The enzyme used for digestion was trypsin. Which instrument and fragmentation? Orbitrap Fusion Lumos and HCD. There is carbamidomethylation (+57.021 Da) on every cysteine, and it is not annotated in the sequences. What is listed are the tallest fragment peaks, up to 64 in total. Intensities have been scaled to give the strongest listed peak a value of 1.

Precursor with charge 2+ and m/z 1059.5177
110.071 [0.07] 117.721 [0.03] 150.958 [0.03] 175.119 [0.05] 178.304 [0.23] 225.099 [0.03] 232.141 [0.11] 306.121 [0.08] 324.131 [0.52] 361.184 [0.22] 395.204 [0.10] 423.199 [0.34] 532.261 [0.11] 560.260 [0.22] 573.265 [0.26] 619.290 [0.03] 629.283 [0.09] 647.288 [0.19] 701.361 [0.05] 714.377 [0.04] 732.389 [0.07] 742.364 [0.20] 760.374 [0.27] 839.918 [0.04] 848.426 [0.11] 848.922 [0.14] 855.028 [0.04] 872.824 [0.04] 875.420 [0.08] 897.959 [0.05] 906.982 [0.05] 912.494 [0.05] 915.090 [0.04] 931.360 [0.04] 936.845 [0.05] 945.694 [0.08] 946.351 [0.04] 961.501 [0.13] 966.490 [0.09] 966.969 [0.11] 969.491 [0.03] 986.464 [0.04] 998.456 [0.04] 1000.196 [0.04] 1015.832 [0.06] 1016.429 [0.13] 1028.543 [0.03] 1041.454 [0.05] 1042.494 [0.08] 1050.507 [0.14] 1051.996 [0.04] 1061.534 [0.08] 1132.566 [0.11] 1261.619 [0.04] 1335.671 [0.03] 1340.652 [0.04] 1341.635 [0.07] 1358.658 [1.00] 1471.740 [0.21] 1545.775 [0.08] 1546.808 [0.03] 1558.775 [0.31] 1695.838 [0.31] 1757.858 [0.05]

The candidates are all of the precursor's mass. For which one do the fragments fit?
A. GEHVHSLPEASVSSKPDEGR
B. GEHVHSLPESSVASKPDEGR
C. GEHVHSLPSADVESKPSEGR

A
Per candidate, the matched b and y ions number 24 for A, 22 for B and 17 for C.

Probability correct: 0.99
Fragment annotation: 175.119 (y1 +R) | 232.141 (y2 +G) | 361.184 (y3 +E) | 573.265 (y5 +PD) | 701.361 (y6 +K) | 875.420 (y8 +SS) | 1061.534 (y10 +SV) | 1132.566 (y11 +A) | 1261.619 (y12 +E) | 1358.658 (y13 +P) | 1471.740 (y14 +L) | 1558.775 (y15 +S) | 1695.838 (y16 +H) | 848.426 (y16++) | 897.959 (y17++ +V) | 966.490 (y18++ +H) | 324.131 (b3 +GEH) | 423.199 (b4 +V) | 560.260 (b5 +H) | 647.288 (b6 +S) | 760.374 (b7 +L) | 986.464 (b9 +PE) | 1545.775 (b15) | 1757.858 (b17 +PD) | 1340.652 (y13-H2O) | 1341.635 (y13-NH3) | 839.918 (y16-NH3++) | 306.121 (b3-H2O) | 629.283 (b6-H2O) | 742.364 (b7-H2O) | 395.204 (a4) | 532.261 (a5) | 1050.507 (precursor-H2O++) | 225.099 (internal HS) | 110.071 (imm(H)) | 848.922 (y16++ M+1)